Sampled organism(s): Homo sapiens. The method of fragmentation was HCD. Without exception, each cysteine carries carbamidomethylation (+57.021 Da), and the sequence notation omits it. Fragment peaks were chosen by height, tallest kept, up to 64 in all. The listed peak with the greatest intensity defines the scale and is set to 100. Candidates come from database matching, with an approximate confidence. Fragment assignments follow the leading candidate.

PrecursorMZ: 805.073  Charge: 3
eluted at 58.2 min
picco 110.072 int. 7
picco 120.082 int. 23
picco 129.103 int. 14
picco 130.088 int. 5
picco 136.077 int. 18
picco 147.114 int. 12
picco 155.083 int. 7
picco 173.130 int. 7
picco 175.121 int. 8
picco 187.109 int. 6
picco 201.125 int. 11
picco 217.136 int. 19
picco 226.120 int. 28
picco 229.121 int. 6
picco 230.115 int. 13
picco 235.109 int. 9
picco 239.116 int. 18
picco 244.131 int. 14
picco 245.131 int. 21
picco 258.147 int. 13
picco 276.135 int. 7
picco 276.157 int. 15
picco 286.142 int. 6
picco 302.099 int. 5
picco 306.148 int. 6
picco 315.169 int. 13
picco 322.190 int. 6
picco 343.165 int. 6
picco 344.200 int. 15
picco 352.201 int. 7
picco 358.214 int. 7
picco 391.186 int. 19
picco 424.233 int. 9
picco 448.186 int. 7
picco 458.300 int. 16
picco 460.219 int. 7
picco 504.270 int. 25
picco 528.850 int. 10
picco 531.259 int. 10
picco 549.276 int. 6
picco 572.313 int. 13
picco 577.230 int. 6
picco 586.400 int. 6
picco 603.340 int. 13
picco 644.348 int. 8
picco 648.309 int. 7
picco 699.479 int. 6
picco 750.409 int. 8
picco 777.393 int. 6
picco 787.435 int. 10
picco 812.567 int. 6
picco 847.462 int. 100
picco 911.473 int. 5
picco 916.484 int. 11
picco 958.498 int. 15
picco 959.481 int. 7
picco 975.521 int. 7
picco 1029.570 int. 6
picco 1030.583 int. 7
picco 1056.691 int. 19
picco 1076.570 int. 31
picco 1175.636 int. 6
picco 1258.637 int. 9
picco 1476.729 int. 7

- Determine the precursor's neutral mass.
  The value is 2412.197 Da, the product of (m/z − 1.00728) and 3.

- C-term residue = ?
  Lysine, i.e. K.

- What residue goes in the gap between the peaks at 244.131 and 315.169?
  With a residue mass of 71.037, alanine (A) matches the gap of 71.038.

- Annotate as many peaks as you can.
  147.114 = y1 +K, 276.157 = y2 +E, 391.186 = y3 +D, 504.270 = y4 +I, 603.340 = y5 +V, 750.409 = y6 +F, 847.462 = y7 +P, 424.233 = y7++, 975.521 = y8 +Q, 1076.570 = y9 +T, 1175.636 = y10 +V, 1476.729 = y13 +GDE, 244.131 = b3 +GSV, 315.169 = b4 +A, 549.276 = b6 +YA, 129.103 = y1-H2O, 130.088 = y1-NH3, 258.147 = y2-H2O, 958.498 = y8-NH3, 226.120 = b3-H2O, 460.219 = b5-H2O, 531.259 = b6-H2O, 644.348 = b7-H2O, 173.130 = int VT-CO, 187.109 = int SV, 201.125 = int VT, 217.136 = int PF-CO, 229.121 = int EV, 230.115 = int TQ, 235.109 = int AY, 245.131 = int PF, 276.135 = int FQ, 302.099 = int GDE, 306.148 = int AYA, 344.200 = int PFV, 448.186 = int FQGD, 572.313 = int PFVID, 120.082 = immonium F, 136.077 = immonium Y

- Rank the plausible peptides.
    GSVAYALFQGDEVTQPFVIDEK | very strong